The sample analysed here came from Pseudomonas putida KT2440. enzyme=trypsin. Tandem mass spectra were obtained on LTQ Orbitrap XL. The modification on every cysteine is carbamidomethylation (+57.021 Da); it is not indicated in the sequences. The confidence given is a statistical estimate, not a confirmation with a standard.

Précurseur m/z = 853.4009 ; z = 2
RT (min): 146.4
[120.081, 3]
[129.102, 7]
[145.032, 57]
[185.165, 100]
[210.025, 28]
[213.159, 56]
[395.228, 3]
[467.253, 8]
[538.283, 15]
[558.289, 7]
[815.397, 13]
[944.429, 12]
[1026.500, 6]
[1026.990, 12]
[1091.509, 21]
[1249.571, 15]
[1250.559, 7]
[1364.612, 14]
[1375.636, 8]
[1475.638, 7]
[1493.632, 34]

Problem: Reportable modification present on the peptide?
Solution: No, there is none to report.

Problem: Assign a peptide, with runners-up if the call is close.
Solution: LVEDGTFEEQYTFK
Probability correct: 0.99

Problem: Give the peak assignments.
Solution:
ion	m/z
immonium F	120.081
y1-H2O	129.102
a2	185.165
b2	213.159
y3	395.228
y4	558.289
y6	815.397
y7	944.429
y8	1091.509
y10	1249.571
y11	1364.612
y12-H2O	1475.638
y12	1493.632

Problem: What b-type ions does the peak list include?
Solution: b2.

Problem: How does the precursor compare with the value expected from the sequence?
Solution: The calculated m/z equals 853.4014; accordingly, the error equals -0.6 ppm.